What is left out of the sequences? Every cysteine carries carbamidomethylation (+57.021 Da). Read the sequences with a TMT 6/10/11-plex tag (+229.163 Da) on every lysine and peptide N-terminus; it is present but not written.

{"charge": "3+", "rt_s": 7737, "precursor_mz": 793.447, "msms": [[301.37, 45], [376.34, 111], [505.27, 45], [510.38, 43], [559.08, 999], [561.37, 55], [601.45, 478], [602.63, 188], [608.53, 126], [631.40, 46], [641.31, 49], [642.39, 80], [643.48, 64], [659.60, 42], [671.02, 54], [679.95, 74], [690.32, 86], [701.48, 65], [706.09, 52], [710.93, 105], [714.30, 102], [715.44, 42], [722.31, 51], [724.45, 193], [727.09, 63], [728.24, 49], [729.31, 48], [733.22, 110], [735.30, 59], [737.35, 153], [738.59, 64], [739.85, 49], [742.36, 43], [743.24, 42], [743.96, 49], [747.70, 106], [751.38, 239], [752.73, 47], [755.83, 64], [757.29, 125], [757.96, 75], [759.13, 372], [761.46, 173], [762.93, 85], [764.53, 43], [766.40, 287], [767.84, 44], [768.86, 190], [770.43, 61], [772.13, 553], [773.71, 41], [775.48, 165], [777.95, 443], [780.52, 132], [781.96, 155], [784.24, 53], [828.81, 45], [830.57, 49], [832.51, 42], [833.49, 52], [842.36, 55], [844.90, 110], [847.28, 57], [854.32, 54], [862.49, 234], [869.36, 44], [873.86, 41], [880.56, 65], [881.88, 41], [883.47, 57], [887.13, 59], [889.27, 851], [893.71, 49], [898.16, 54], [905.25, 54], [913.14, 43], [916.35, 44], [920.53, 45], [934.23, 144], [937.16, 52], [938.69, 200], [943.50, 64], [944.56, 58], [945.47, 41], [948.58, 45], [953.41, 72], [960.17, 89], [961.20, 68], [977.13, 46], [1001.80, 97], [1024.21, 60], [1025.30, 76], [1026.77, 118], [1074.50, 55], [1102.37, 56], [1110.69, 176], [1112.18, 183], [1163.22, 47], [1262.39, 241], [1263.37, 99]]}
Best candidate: GPIKFN[Deamidated]VWDTAGQEK
Certainty: high, 95%
Close rivals: none
Calculated monoisotopic mass: 2377.3250 Da
Intensity explained: 21%
Cleavages seen: 9 of 14
Source protein: GTP-binding nuclear protein Ran (RAN, P62826)
Observed mass: 2377.319 Da
Residues whose order the peaks leave open: G1-K4, W8-D9, G12-Q13
Fragment assignments:
376.34: y1
505.27: y2
690.32: y4
761.46: y5
862.49: y6
762.93: y11 2+
1001.80: b5
559.08: b6 2+
608.53: b7 2+
759.13: b9 2+
844.90: b11 2+

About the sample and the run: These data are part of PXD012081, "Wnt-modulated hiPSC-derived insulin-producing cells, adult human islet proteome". Sample: Homo sapiens. Experimental condition: run type: fraction series; material: hiPSC-derived pancreatic endocrine cells and adult pancreatic islets (mixed in TMT pool); extract: basic pH reversed-phase peptide fraction. Digestion of the proteins employed trypsin. Setup: Orbitrap Fusion, CID. The fragment scans are low resolution (about ±0.5 m/z).